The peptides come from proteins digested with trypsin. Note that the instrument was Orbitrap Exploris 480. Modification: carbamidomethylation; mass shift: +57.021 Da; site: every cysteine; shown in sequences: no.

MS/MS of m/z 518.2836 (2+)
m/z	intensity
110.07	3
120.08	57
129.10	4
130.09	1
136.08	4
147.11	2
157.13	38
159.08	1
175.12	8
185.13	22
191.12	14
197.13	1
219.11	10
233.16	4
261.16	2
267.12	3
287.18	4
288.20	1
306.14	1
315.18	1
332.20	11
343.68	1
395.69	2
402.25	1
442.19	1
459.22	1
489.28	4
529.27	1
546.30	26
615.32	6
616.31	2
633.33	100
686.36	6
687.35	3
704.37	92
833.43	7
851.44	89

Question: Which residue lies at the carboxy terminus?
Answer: R (arginine).

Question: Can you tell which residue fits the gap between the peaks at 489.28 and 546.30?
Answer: A difference of 57.02 is observed; it matches glycine (G), residue mass 57.02.

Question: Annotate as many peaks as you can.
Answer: y6 633.33, y7 704.37, y8 851.44, F immonium 120.08, a2 157.13, y5 546.30, b2 185.13, int FA-28 191.12, b3 332.20, int FA 219.11, y1 175.12, y8-18 833.43, y7-18 686.36, y6-18 615.32, y4 489.28, int LF-28 233.16, int LF 261.16, b7-18 616.31, b6-18 529.27, y2 288.20, int FAS 306.14, y7-18^2 343.68, int AS 159.08, y3 402.25

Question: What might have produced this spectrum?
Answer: ALFASGSNLR (0.99)

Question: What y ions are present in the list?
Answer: y1, y2, y3, y4, y5, y6, y7 and y8.